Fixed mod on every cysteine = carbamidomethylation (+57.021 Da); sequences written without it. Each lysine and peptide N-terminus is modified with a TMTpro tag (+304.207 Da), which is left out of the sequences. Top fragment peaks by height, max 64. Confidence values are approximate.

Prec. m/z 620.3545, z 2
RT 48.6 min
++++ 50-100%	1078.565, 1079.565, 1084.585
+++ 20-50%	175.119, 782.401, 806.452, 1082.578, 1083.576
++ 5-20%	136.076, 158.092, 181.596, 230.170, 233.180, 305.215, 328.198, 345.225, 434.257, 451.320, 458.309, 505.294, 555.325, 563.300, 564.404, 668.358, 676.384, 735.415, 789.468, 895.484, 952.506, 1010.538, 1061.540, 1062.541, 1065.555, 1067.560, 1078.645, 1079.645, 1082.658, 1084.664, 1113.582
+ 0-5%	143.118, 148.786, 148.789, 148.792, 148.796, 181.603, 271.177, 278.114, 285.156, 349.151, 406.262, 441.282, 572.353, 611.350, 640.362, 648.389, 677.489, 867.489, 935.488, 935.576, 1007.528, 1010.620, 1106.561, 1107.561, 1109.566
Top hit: EAYNLGIR
Reliability: 0.99
Modifications: only the fixed ones; Error: +0.1 ppm; Bond coverage: 7 of 7; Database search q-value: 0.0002; From protein: S-methylmethionine--homocysteine S-methyltransferase BHMT2 (Bhmt2, Q91WS4); Protein positions: 278-285; Organism: Mus musculus; Stretches of unproven order: none
Ions assigned:
* 136.076 = Y immonium
* 158.092 = y1-NH3
* 175.119 = y1
* 271.177 = y2-NH3
* 285.156 = NLG internal
* 305.215 = cleaved tag
* 328.198 = y3-NH3
* 345.225 = y3
* 349.151 = AYN internal
* 406.262 = a1
* 434.257 = b1
* 441.282 = y4-NH3
* 458.309 = y4
* 505.294 = b2
* 555.325 = y5-NH3
* 572.353 = y5
* 611.350 = precursor-H2O++
* 640.362 = a3
* 668.358 = b3
* 735.415 = y6
* 782.401 = b4
* 806.452 = y7
* 867.489 = a5
* 895.484 = b5
* 935.488 = b6-NH3
* 952.506 = b6

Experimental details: The sample comes from Mus musculus. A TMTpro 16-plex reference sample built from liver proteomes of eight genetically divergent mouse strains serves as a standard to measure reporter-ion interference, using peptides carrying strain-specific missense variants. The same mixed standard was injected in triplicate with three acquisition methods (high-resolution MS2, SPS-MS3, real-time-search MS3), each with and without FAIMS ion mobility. Sample details: material: liver; mixed channels: liver from 8 mouse strains (129S1/SvImJ, A/J, C57BL/6J, CAST/EiJ, NOD/ShiLtJ, NZO/HlLtJ, PWK/PhJ, WSB/EiJ). Proteins were cut into peptides with trypsin. Spectra were recorded on Orbitrap Eclipse using HCD fragmentation.